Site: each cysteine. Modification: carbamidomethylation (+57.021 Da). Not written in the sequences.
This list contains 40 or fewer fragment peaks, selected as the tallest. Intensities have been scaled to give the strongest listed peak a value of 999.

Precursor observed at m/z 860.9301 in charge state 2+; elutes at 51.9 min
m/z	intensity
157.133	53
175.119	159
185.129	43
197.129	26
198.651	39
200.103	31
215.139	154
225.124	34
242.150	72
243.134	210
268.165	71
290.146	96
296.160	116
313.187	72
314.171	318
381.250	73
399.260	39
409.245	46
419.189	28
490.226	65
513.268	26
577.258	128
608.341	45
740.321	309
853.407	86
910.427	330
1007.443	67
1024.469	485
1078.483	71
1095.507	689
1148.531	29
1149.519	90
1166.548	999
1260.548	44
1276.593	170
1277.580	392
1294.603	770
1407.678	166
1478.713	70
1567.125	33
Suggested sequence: ELAIQAANGIYSAEDR (confidence 0.99)
PTMs: none
Intensity explained: 95%
Ion assignments: 157.133 = internal-LA-CO; 175.119 = y1; 185.129 = internal-LA; 200.103 = internal-QA; 215.139 = a2; 225.124 = b2-H2O; 242.150 = internal-IQ; 243.134 = b2; 290.146 = y2; 296.160 = b3-H2O; 313.187 = internal-AIQ; 314.171 = b3; 409.245 = b4-H2O; 419.189 = y3; 490.226 = y4; 577.258 = y5; 608.341 = b6-H2O; 740.321 = y6; 853.407 = y7; 910.427 = y8; 1007.443 = y9-NH3; 1024.469 = y9; 1078.483 = y10-NH3; 1095.507 = y10; 1148.531 = y11-H2O; 1149.519 = y11-NH3; 1166.548 = y11; 1276.593 = y12-H2O; 1277.580 = y12-NH3; 1294.603 = y12; 1407.678 = y13; 1478.713 = y14

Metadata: Conditions of this sample: organism: Treponema phagedenis; material: cell pellet. Proteins were digested with trypsin. Mass spectrometer: Q Exactive.